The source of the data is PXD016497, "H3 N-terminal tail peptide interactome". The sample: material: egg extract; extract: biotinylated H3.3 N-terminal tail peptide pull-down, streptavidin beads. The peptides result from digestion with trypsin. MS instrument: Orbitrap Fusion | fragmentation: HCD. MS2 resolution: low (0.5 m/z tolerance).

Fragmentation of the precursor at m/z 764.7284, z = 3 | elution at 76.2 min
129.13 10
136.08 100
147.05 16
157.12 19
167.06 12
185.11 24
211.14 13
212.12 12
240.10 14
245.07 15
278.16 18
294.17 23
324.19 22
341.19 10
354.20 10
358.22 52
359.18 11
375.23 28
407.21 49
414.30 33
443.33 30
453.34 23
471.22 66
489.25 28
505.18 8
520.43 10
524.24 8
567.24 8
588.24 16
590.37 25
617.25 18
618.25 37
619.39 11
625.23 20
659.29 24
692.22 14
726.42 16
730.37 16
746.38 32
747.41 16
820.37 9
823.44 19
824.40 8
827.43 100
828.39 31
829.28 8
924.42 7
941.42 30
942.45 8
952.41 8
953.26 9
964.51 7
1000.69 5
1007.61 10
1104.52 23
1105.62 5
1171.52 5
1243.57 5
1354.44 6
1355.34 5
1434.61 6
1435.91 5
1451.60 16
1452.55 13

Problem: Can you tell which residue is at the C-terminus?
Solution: The residue is lysine (K).

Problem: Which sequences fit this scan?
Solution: {"ALAQTGISVPSYYNPAAVNPMK": "99%"}

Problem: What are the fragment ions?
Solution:
  147.05 y1
  278.16 y2
  375.23 y3
  489.25 y4
  245.07 y4++
  588.24 y5
  659.29 y6
  730.37 y7
  827.43 y8
  414.30 y8++
  941.42 y9
  1104.52 y10
  1451.60 y13
  726.42 y13++
  185.11 b2
  129.13 y1-H2O
  924.42 y9-NH3
  1434.61 y13-NH3
  167.06 b2-H2O
  524.24 b6-H2O
  823.44 b9-H2O
  1171.52 b12-NH3
  157.12 a2
  471.22 y4-H2O or y9++
  136.08 imm(Y)
  828.39 y8 iso1
  942.45 y9 iso1
  1105.62 y10 iso1
  1452.55 y13 iso1

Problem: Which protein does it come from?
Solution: Arginine/serine-rich coiled-coil protein 2 (rsrc2, Q7ZYR8), residues 222 to 243 (not unique: other genes encoding it, 2).

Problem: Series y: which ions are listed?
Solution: y1, y2, y3, y4, y5, y6, y7, y8, y9, y10 and y13.

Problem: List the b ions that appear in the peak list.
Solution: b2.